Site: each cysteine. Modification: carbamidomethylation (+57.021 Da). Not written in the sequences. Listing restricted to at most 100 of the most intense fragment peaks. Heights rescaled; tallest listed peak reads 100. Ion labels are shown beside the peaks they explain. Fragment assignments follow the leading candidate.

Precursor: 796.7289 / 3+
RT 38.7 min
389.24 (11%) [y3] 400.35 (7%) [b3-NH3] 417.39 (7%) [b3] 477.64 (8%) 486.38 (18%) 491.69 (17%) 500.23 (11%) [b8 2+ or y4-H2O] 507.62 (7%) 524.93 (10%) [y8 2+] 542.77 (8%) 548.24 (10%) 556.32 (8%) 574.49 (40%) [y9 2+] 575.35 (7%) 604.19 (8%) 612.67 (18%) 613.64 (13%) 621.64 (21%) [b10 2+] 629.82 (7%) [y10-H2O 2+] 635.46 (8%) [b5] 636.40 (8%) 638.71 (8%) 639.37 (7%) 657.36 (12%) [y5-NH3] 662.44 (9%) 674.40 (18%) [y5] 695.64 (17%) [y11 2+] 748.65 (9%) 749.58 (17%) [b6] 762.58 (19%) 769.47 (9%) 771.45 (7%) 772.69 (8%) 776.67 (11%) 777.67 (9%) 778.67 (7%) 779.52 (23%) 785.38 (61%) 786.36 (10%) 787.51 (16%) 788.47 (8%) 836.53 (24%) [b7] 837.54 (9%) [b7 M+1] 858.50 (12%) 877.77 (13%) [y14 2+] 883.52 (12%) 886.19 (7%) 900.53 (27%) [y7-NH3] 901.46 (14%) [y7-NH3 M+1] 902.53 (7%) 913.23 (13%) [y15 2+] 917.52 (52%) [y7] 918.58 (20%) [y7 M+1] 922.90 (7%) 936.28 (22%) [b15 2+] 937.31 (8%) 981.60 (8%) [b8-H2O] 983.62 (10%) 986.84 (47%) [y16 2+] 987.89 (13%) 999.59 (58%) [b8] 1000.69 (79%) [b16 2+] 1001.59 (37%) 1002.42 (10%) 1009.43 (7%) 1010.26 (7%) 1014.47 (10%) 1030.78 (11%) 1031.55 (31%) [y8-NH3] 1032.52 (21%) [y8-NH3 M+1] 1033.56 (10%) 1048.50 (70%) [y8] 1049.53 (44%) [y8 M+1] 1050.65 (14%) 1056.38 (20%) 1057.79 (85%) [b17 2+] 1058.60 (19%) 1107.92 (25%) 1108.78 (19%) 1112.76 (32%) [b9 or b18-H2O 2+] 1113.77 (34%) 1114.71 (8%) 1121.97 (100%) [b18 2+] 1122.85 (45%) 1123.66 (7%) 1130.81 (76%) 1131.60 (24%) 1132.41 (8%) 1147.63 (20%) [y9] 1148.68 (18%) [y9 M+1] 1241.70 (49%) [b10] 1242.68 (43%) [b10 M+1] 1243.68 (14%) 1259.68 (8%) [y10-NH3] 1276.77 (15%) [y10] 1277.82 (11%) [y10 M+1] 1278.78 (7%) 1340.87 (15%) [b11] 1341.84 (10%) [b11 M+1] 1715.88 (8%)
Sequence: LFRFANSYLEVMNERENQK
How sure: 0.99
Modifications: none
Formula: C105H162N30O32S
Calculated mass: 2387.1692 Da
Explained intensity: 57%
Backbone bonds with an ion: 15 of 18
Source protein: Uncharacterized protein YjlC (yjlC, O34633)
Location: 122-140
Taxon: Bacillus subtilis
Measured neutral mass: 2387.165 Da
Residues whose order the peaks leave open: L1-R3, N13-E14

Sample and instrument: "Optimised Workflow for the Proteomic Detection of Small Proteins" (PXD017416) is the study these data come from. Sample source (organism): Bacillus subtilis subsp. subtilis str. 168. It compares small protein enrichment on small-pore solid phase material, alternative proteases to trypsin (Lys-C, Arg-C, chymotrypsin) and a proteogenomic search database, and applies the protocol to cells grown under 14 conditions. The sample: strain: 168 trp+; material: cells (intracellular proteins); extract: Lys-C digest; method: LTQ Orbitrap Elite, CID. Proteins were proteolysed with trypsin. The technique used to fragment the peptides was CID. Fragment masses are of low resolution, good to about 0.5 m/z.